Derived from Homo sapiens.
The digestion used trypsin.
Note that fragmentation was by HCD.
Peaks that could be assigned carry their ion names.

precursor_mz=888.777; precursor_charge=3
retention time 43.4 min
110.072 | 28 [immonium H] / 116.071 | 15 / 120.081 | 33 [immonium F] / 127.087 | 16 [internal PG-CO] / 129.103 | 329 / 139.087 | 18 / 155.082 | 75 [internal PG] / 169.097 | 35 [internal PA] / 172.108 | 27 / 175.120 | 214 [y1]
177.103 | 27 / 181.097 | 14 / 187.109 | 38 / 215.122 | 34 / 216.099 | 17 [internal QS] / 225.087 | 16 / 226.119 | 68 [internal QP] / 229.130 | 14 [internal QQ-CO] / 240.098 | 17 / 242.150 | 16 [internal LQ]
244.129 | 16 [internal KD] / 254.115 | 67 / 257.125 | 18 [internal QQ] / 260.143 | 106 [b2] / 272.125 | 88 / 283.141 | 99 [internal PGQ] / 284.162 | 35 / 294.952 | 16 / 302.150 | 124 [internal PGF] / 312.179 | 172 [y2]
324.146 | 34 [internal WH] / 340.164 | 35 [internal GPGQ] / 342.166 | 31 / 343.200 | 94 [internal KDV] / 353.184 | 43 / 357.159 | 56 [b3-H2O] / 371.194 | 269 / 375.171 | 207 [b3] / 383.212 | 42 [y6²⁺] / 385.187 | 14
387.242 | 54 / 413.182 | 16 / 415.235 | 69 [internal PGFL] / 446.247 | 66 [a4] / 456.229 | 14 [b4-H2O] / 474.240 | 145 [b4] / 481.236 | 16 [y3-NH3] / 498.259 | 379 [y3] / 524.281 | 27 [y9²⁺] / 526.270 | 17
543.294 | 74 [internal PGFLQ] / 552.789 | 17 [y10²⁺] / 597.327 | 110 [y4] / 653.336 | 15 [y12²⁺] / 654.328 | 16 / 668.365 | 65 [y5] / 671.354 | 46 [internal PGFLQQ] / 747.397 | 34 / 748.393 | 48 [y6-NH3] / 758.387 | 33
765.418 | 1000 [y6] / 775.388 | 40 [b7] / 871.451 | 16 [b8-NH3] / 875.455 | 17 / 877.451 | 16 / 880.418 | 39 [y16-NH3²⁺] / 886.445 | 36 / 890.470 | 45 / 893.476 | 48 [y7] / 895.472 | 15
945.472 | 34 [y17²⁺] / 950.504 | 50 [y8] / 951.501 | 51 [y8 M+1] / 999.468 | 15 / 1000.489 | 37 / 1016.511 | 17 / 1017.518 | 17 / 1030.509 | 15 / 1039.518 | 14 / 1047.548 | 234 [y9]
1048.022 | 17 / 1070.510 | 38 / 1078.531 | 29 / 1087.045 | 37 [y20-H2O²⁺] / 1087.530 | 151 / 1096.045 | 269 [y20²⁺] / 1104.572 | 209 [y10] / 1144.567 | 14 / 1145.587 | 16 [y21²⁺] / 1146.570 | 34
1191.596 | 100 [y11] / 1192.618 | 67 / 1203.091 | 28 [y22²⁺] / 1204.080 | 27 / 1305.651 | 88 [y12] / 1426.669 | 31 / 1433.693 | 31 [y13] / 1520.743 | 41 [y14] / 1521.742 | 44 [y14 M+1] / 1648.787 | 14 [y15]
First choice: MKDVPGFLQQSQNSGPGQPAVWHR
Confidence: 0.99
Modifications: none | Formula: C117H178N36O34S | Calculated monoisotopic mass: 2663.3027 Da | Explained intensity: 72% | Bond coverage: 19 of 23 | Protein: 26S proteasome non-ATPase regulatory subunit 13 (PSMD13, Q9UNM6) | Protein positions: 1-24 | Species: Homo sapiens | Observed mass: 2663.309 Da | Residues whose order the peaks leave open: M1-K2, P5-F7, L8-Q9